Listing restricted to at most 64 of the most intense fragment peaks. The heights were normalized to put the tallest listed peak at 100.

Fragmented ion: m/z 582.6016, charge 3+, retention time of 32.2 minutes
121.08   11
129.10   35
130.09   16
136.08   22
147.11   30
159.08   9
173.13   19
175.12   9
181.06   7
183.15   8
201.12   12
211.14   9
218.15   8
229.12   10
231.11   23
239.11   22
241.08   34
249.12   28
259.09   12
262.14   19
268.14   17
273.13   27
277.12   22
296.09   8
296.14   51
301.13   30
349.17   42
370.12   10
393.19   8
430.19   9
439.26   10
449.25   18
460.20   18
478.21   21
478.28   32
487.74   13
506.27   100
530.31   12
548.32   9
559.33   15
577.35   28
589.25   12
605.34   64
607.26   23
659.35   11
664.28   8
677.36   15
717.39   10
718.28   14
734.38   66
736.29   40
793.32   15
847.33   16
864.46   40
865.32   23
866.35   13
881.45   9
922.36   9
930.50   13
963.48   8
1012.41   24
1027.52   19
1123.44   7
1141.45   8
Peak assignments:
147.11,y1
262.14,y2
349.17,y3
478.21,y4
607.26,y5
736.29,y6
1012.41,y8
1141.45,y9
296.14,b2
393.19,b3
506.27,b4
605.34,b5
734.38,b6
881.45,b7
129.10,y1-H2O
130.09,y1-NH3
460.20,y4-H2O
589.25,y5-H2O
847.33,y7-H2O
1123.44,y9-H2O
268.14,a2
478.28,a4
577.35,a5
183.15,PL-CO internal
201.12,VE-CO internal
211.14,PL internal
229.12,VE internal
241.08,EE-H2O internal
249.12,EF-CO internal
259.09,EE internal
277.12,EF internal
439.26,PLVE internal
Putative peptide: [+57.0215]-HTPLVEFEEEESDK [toss-up, 40%]; else H[+57.0215]TPLVEFEEEESDK [long shot, 30%]
The site of the modification is ambiguous.

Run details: Taxon: Homo sapiens. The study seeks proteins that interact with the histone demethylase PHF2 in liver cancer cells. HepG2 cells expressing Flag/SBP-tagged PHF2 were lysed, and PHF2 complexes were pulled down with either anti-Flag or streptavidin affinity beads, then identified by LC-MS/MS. Recorded for this sample: strain: HepG2; material: cells; genotype: overexpression of Flag/SBP-tagged PHF2; extract: streptavidin affinity pull-down; treatment: bait: Flag/SBP-PHF2. Protease: trypsin. The peptide ions were fragmented by HCD; the mass spectrometer was Q Exactive.